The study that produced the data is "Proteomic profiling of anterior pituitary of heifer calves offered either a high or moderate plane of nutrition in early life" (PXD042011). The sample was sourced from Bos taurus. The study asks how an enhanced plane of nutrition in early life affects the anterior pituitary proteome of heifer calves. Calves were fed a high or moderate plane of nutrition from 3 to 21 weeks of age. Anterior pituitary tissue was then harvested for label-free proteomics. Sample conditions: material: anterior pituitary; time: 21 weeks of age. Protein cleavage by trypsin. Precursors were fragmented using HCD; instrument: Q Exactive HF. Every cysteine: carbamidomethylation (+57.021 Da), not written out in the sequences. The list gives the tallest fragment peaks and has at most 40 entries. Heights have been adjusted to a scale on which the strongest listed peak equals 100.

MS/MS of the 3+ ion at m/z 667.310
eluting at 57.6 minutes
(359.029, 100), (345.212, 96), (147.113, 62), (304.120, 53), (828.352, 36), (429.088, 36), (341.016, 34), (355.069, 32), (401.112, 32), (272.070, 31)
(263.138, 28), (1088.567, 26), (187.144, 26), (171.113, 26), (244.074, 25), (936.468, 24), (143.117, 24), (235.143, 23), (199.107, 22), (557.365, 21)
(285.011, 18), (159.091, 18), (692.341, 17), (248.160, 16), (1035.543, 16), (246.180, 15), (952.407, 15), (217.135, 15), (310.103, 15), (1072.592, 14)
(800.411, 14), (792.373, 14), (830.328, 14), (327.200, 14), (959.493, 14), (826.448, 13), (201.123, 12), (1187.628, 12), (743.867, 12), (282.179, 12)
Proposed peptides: {"(-17.03)-QCELCRPFFYRDPTK": "99%"}
PTMs: cyclisation to pyroglutamate on the N-terminus; Matched intensity: 34%; Bonds covered: 7 of 14; Residues the ladder does not order: Q1-C2, C5-R6, P7-D12
Peaks accounted for:
147.113  y1
244.074  a2
248.160  y2
272.070  b2
327.200  y3-H2O
345.212  y3
401.112  b3
743.867  y11^2
800.411  y12^2
828.352  b12^2
830.328  b6